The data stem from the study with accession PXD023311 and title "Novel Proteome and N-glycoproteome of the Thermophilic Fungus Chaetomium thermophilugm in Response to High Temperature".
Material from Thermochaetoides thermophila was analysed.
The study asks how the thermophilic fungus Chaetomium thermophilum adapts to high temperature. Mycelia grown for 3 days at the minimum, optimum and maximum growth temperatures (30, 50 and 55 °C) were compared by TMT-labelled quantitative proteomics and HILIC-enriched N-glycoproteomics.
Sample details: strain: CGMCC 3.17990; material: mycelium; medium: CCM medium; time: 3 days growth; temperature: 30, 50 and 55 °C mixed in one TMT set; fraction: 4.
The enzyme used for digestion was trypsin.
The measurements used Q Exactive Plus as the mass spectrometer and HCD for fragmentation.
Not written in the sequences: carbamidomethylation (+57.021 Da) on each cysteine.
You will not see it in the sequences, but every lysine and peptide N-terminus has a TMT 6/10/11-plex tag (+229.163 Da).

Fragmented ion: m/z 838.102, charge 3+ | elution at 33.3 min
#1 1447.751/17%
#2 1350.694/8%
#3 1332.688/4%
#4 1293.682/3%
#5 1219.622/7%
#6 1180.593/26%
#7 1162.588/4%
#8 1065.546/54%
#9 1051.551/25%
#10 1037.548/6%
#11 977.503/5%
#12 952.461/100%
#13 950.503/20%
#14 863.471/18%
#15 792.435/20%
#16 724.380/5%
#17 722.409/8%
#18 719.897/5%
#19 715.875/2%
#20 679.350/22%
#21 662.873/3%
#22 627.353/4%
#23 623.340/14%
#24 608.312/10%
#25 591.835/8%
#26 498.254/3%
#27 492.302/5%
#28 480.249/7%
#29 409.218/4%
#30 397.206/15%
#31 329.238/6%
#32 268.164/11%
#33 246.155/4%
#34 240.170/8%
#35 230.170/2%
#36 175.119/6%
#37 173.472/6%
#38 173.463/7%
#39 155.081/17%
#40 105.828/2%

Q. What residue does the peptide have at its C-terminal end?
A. R, arginine.

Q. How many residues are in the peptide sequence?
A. Residue count: 21.

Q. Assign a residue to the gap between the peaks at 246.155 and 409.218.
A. A residue mass of 163.063, that of tyrosine (Y), matches the observed gap of 163.063.

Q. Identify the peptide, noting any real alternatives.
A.
1) VYMVDDIPGIETSALAQAYAR: confident

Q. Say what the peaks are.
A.
- b6, 952.461
- b7, 1065.546
- y11, 1180.593
- y10, 1051.551
- y6, 679.350
- y9, 950.503
- y7, 792.435
- y8, 863.471
- int(PG), 155.081
- y14, 1447.751
- int(PGIE), 397.206
- b3, 623.340
- int(IPG), 268.164
- y5, 608.312
- b4, 722.409
- y13, 1350.694
- b9, 1219.622
- a7, 1037.548
- y1, 175.119
- b1, 329.238
- y14^2+, 724.380
- b2, 492.302
- y3, 409.218
- y2, 246.155
- b8, 1162.588
- y12, 1293.682
- int(PGIET), 498.254
- cleaved tag, 230.170